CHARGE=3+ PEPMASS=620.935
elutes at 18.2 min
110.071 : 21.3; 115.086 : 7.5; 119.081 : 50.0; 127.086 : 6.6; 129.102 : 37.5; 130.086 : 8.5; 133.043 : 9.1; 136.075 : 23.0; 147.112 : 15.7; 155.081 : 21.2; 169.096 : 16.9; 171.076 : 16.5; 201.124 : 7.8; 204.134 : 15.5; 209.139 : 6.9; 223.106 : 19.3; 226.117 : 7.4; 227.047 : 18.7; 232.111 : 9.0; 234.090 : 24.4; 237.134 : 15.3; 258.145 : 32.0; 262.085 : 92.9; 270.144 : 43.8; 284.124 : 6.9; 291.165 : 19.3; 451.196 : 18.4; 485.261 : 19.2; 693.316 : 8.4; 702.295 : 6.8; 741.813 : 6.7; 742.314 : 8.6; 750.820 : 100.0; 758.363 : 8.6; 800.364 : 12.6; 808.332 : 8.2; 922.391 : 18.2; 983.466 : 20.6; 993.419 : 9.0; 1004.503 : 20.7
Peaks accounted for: y1 +K 147.112 | y2 +G 204.134 | y3 +S 291.165 | y4 +C[+57.0215] 451.196 | y6 +LE 693.316 | y8 +ND 922.391 | y9 +A 993.419 | y13++ 702.295 | y14++ +P 750.820 | b2 +TC[+57.0215] 262.085 | y1-H2O 129.102 | y1-NH3 130.086 | y14-H2O++ 741.813 | y14-NH3++ 742.314 | a2 234.090 | int(PG-CO) 127.086 | int(PG) 155.081 | int(PGE) 284.124 | imm(H) 110.071 | imm(C(cam)) 133.043
First choice: TC[+57.0215]VPGESHANDLEC[+57.0215]SGK
P(correct): 99%
Alternatives: none close
Monoisotopic mass: 1859.7778 Da
Protein: Delta and Notch-like epidermal growth factor-related receptor (DNER, Q8NFT8)
Neutral mass: 1859.783 Da

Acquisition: The sample was sourced from Homo sapiens. Sample details: material: urine; clinical group: healthy; extract: protein fraction (ultrafiltration retentate, digested); fraction: fraction 6; method: LC-MS/MS, Q Exactive. For these spectra the fragmentation method was HCD.